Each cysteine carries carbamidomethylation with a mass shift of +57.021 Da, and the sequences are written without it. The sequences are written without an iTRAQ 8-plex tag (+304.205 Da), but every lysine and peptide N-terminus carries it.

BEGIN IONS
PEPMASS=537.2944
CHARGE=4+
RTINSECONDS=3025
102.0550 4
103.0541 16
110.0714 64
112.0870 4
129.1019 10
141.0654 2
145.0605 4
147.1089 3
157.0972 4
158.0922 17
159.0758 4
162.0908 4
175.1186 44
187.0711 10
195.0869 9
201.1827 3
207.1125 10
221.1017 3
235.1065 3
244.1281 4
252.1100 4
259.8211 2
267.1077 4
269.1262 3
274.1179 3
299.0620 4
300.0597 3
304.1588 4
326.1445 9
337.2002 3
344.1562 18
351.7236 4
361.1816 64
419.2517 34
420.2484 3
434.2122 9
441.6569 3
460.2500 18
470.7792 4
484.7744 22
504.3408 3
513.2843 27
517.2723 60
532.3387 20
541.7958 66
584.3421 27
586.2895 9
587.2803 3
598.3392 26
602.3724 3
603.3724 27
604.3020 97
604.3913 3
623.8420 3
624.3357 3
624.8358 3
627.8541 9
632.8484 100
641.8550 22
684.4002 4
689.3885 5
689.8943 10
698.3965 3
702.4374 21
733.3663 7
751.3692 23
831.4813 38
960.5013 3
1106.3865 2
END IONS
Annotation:
175.12: y1+
304.16: y2+
361.18: y3+
460.25: y4+
517.27: y5+
604.30: y6+
751.37: y7+
419.25: b1+
532.34: b2+
603.37: b3+
702.44: b4+
831.48: b5+
484.77: b6++
513.28: b7++
541.80: b8++
598.34: b9++
641.86: b10++
698.40: b11++
158.09: y1-NH3+
344.16: y3-NH3+
586.29: y6-H2O+
587.28: y6-NH3+
733.37: y7-H2O+
632.85: b10-H2O++
689.39: b11-H2O++
504.34: a2+
129.10: int(GV-CO)
145.06: int(SG)
157.10: int(GV)
159.08: int(GE-CO)
187.07: int(GE)
195.09: int(HG)
207.11: int(FS-CO)
235.11: int(FS)
244.13: int(SGV)
252.11: int(HGG)
267.11: int(EH)
102.06: Imm-E
110.07: Imm-H
112.09: Imm-R-NH3
Possible sequences: {"NLAVEHGGLSLFSGVGER": 0.99}
Calculated mass: 2145.1485 Da
Error: -0.0 ppm
Intensity explained: 86%
Cleavages seen: 17 of 17
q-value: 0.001
Protein: H(+)-transporting two-sector ATPase (atpB, A8CCZ5)
Neutral mass: 2145.148 Da
Order not shown by the fragments: none

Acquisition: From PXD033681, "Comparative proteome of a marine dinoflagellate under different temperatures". Taxon: Prorocentrum donghaiense. The sample: material: cells; medium: K medium in filtered seawater (30 psu); itraq mix: 19, 22, 25 and 28 °C, two biological replicates each. Protein cleavage by trypsin. Acquisition: HCD on Q Exactive.